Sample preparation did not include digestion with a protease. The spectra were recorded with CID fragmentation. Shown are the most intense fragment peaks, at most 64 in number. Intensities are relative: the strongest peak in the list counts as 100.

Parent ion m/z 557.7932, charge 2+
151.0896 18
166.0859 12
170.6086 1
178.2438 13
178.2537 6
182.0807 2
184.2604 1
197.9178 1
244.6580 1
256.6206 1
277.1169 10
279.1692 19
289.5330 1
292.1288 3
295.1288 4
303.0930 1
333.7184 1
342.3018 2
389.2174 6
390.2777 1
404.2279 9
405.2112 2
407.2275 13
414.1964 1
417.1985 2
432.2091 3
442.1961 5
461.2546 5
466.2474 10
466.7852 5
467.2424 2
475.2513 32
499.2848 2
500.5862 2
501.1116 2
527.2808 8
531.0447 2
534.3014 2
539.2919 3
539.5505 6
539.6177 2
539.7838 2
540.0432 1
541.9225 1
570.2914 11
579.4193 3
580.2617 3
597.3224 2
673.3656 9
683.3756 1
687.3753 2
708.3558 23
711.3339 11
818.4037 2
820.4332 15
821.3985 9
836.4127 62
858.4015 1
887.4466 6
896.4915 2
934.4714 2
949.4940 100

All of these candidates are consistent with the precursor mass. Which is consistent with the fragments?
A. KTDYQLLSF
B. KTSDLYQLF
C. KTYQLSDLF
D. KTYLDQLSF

The answer is B. Matched b and y ions: 3 for A, 10 for B, 5 for C and 3 for D.

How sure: 0.99
What each peak is:
949.49: b8
836.41: b7
475.25: b8 2+
708.36: b6
279.17: y2
407.23: y3
166.09: y1
570.29: y4
466.25: b8-H2O 2+
527.28: b5-H2O
389.22: y3-H2O
292.13: int. YQ
432.21: b4
417.20: int. TSDL
405.21: int. LYQ
818.40: b7-H2O
683.38: y5
414.20: b4-H2O
Another precursor seems to contribute: KQFPTAFEF (2+), giving y2 295.13, b3 404.23, y3 442.20, b6 673.37, y6 711.33, b7 820.43, y7 858.40